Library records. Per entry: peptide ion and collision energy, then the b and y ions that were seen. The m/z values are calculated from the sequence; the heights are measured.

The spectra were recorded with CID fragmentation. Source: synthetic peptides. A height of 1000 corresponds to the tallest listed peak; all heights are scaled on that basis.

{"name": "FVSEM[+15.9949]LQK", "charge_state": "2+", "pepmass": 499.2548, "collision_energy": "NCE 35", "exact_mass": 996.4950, "mass": [147.11,247.14,268.15,275.17,334.18,376.19,388.26,425.72,463.22,535.29,610.25,664.33,723.34,751.37,850.43,851.40], "intensity": [19,214,1,12,15,19,11,14,7,25,35,37,47,1000,23,89], "assignment": ["y1","b2","y4++","y2","b3","y6++","y3","y7++","b4","y4","b5","y5","b6","y6","y7","b7"]}

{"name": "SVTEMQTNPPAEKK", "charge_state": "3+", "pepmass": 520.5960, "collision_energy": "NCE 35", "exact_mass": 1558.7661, "mass": [147.11,187.11,238.15,275.21,286.67,288.16,335.20,392.22,404.25,417.20,442.75,475.29,506.77,548.24,572.29,572.34,636.82,669.39,676.30,687.34,707.34,736.87,777.34,783.44,884.48,891.39,1143.58,1285.57], "intensity": [1,51,1,7,1,7,21,5,1,4,7,2,13,2,45,45,49,30,1,1000,4,3,1,2,1,2,1,1], "assignment": ["y1","b2","y4++","y2","y5++","b3","y6++","y7++","y3","b4","y8++","y4","y9++","b5","y10++","y5","y11++","y6","b6","y12++","b13++","y13++","b7","y7","y8","b8","y10","b12"]}

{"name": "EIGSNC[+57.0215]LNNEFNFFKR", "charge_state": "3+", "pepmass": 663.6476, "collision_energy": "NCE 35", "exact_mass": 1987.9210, "mass": [243.13,299.18,300.16,303.21,356.20,387.19,429.73,450.28,494.26,501.23,551.28,608.30,664.84,711.39,744.86,774.35,801.88,845.39,858.46,873.90,888.39,907.91,987.50,1002.43,1101.55,1392.58], "intensity": [33,11,3,9,29,5,53,25,36,14,158,554,2,22,1000,7,842,128,38,832,7,2,6,1,11,2], "assignment": ["b2","y4++","b3","y2","y5++","b4","y6++","y3","y7++","b5","y8++","y9++","y10++","y5","y11++","b7","y12++","y13++","y6","y14++","b8","b15++","y7","b9","y8","b12"]}

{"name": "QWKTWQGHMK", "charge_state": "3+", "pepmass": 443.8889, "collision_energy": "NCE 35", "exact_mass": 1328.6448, "mass": [147.11,208.11,236.62,278.15,300.65,315.15,365.69,393.69,415.21,443.24,444.21,458.23,472.23,508.26,526.76,544.29,592.28,600.29,601.30,730.37,786.37,887.42,915.45], "intensity": [274,67,73,277,275,436,711,328,465,4,75,106,1000,628,186,942,785,445,594,199,22,16,4], "assignment": ["y1","y3++","y4++","y2","y5++","b2","b5++","y6++","y3","b3","y7++","b7++","y4","y8++","b8++","b4","b9++","y5","y9++","b5","y6","y7","b7"]}

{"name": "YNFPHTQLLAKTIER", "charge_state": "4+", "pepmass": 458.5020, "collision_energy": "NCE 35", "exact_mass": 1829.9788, "mass": [175.12,209.13,216.13,239.81,259.65,277.51,278.11,304.16,315.20,323.70,330.15,359.22,391.57,415.76,417.25,425.18,437.26,438.57,444.70,469.61,472.25,472.30,501.25,518.63,522.23,536.33,552.96,556.65,557.79,586.85,593.31,646.39,655.38,657.35,659.29,703.91,717.43,760.34,764.42,830.51,888.40,943.59,1001.48,1071.65,1114.57,1172.70,1185.61], "intensity": [20,4,9,2,33,8,146,26,8,8,17,19,18,44,33,44,380,56,33,340,41,41,8,1000,22,14,26,415,122,92,12,25,41,17,9,136,11,2,1,3,1,1,1,1,3,1,5], "assignment": ["y1","y3++","y5+++","y6+++","y4++","y7+++","b2","y2","y8+++","y5++","b5++","y6++","y10+++","y7++","y3","b3","y11+++","b11+++","b7++","y12+++","b12+++","y8++","b8++","y13+++","b4","y9++","b14+++","y14+++","b9++","y10++","b10++","y5","y11++","b11++","b5","y12++","y6","b6","b13++","y7","b7","y8","b8","y9","b9","y10","b10"]}

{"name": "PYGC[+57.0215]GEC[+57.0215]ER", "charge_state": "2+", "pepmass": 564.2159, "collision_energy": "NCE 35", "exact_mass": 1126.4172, "mass": [175.12,261.12,297.12,304.16,318.14,325.63,405.65,434.16,464.19,478.18,515.69,535.20,593.23,650.26,664.24,810.29,824.27,867.31,953.31,1030.37], "intensity": [11,153,1,17,64,1,22,8,93,73,129,16,32,221,36,116,8,1000,30,186], "assignment": ["y1","b2","y4++","y2","b3","y5++","y6++","y7++","y3","b4","y8++","b5","y4","y5","b6","y6","b7","y7","b8","y8"]}

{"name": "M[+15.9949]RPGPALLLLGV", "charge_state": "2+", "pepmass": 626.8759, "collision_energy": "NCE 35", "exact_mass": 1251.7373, "mass": [175.11,288.19,304.14,370.20,401.20,401.28,426.74,458.22,483.28,514.36,539.83,553.36,555.27,568.34,698.48,739.39,795.53,852.48,852.56,949.61,965.56,1078.64,1135.67], "intensity": [1,57,30,5,39,39,106,3,590,35,1000,1,1,551,1,58,3,125,125,48,187,19,5], "assignment": ["y2","y3","b2","b7++","b3","y4","b8++","b4","b9++","y5","b10++","y11++","b5","b11++","y7","b7","y8","b8","y9","y10","b9","b10","b11"]}